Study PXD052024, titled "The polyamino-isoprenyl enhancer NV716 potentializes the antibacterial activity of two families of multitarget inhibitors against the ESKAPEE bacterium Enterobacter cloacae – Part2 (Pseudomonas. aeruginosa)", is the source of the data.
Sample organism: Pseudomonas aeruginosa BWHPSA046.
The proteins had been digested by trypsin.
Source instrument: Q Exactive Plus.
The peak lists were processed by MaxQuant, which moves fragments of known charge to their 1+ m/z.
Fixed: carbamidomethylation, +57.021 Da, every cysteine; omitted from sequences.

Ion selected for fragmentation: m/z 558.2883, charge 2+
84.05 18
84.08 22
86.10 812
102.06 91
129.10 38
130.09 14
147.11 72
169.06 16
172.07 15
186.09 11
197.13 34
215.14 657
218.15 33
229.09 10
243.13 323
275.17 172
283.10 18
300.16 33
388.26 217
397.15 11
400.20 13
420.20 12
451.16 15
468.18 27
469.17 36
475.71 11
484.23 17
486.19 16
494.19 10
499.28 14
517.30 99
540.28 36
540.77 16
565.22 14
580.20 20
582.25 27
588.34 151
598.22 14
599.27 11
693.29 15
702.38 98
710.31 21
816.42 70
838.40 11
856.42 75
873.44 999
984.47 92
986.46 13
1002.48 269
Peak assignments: 147.11 y1 +K | 218.15 y2 +A | 275.17 y3 +G | 388.26 y4 +L | 517.30 y5 +E | 588.34 y6 +A | 702.38 y7 +N | 816.42 y8 +N | 873.44 y9 +G | 1002.48 y10 +E | 243.13 b2 +LE | 300.16 b3 +G | 599.27 b6 +NNA | 129.10 y1-H2O | 130.09 y1-NH3 | 499.28 y5-H2O | 400.20 y8-NH3++ | 856.42 y9-NH3 | 984.47 y10-H2O | 582.25 b6-NH3 | 710.31 b7-H2O | 215.14 a2 | 172.07 internal-GN | 186.09 internal-NA | 229.09 internal-NN | 84.05 imm E-H2O | 84.08 imm K-NH3 | 86.10 imm L/I | 102.06 imm E
What it could be:
1. LEGNNAELGAK (99%)
Theoretical neutral mass: 1114.5619 Da | Error: +0.2 ppm | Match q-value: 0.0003 | From protein: Succinate--CoA ligase [ADP-forming] subunit beta (sucC, P53593) | Location: 349-359 | Organism: Pseudomonas aeruginosa | Observed mass: 1114.562 Da